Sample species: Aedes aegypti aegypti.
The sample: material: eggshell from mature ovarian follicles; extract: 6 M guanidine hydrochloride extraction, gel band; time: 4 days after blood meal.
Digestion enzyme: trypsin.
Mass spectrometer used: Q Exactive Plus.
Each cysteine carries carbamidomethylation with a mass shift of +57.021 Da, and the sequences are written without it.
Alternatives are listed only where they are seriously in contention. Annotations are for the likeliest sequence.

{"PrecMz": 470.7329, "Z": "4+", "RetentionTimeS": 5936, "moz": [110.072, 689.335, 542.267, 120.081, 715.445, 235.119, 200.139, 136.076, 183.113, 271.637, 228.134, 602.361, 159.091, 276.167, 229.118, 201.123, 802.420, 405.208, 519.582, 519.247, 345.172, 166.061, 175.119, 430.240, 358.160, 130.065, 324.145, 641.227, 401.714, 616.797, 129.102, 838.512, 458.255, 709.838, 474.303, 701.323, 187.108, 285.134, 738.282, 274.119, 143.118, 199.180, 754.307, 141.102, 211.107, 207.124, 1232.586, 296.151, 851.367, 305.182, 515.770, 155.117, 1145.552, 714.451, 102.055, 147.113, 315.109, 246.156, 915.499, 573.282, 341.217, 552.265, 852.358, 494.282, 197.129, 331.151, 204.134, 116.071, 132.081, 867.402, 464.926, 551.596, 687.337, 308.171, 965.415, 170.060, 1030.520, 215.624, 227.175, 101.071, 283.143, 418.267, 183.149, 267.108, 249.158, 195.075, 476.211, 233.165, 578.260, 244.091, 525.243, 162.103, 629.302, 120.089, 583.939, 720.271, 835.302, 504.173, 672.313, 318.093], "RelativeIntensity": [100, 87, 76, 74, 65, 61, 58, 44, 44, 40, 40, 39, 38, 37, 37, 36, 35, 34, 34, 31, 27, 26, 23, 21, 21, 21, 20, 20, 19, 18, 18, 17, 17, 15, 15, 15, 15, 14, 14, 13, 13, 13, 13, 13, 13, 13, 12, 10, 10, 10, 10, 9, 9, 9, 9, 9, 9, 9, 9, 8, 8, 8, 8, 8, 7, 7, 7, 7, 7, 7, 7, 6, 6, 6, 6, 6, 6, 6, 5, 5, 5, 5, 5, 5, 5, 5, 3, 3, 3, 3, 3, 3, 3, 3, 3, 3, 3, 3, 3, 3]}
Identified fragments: 175.119 [y_1 +R], 276.167 [y_2 +T], 405.208 [y_3 +E], 542.267 [y_4 +H], 271.637 [y_4 2+], 689.335 [y_5 +F], 345.172 [y_5 2+], 802.420 [y_6 +L], 401.714 [y_6 2+], 915.499 [y_7 +I], 458.255 [y_7 2+], 515.770 [y_8 2+ +D], 1145.552 [y_9 +D], 573.282 [y_9 2+], 1232.586 [y_10 +S], 616.797 [y_10 2+], 709.838 [y_11 2+ +W], 519.247 [y_12 3+ +H], 551.596 [y_13 3+ +P], 228.134 [b_2 +IN], 965.415 [b_8], 525.243 [y_4-NH3], 672.313 [y_5-NH3], 701.323 [y_11-NH3 2+], 211.107 [b_2-NH3], 200.139 [a_2], 199.180 [int(IL-CO)], 201.123 [int(DI-CO)], 207.124 [int(PH-CO)], 227.175 [int(IL)], 229.118 [int(DI)], 235.119 [int(PH)], 267.108 [int(HE)], 274.119 [int(WS)], 285.134 [int(FH)], 296.151 [int(HW-CO)], 318.093 [int(SDD)], 324.145 [int(HW)], 504.173 [int(WSDD)], 738.282 [int(PHWSDD)], 102.055 [imm. E], 110.072 [imm. H], 120.081 [imm. F], 159.091 [imm. W], 519.582 [y_12 3+ isotope]
Top hit: INPHWSDDILFHETR (confident, 99%)
Calculated monoisotopic mass: 1878.9013 Da; Intensity explained: 64%; Bonds covered: 13 of 14; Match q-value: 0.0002; Order not shown by the fragments: I1-N2